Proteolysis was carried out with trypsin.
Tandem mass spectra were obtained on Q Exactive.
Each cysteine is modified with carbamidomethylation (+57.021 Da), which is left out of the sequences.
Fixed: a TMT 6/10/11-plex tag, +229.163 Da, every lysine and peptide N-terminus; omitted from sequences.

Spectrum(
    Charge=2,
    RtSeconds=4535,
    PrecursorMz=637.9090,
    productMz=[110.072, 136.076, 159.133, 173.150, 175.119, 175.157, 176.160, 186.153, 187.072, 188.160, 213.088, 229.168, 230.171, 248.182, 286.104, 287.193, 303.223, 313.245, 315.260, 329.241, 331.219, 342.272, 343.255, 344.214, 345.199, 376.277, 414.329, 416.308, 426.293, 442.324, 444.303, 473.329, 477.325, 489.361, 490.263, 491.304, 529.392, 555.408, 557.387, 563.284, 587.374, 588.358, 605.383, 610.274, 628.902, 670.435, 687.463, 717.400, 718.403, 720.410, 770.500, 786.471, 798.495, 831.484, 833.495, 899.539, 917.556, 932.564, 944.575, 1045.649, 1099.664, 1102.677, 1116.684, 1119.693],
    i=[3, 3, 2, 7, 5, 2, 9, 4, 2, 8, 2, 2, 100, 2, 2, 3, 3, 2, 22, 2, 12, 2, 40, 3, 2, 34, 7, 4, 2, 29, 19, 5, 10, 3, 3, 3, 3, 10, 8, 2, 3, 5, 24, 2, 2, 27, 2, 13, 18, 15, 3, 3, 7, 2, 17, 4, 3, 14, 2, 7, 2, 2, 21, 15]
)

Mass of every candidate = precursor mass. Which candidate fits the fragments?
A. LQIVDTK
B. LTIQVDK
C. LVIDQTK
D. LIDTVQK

Answer: C
Matched ions (b and y): 6 for A, 7 for B, 12 for C and 4 for D.

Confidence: 99%
Peaks accounted for: 376.28 = y1, 477.33 = y2, 605.38 = y3, 720.41 = y4, 833.50 = y5, 932.56 = y6, 343.26 = b1, 442.32 = b2, 555.41 = b3, 670.44 = b4, 798.50 = b5, 899.54 = b6, 587.37 = y3-H2O, 588.36 = y3-NH3, 315.26 = a1, 414.33 = a2, 770.50 = a5, 628.90 = precursor-H2O 2+, 230.17 = tag ion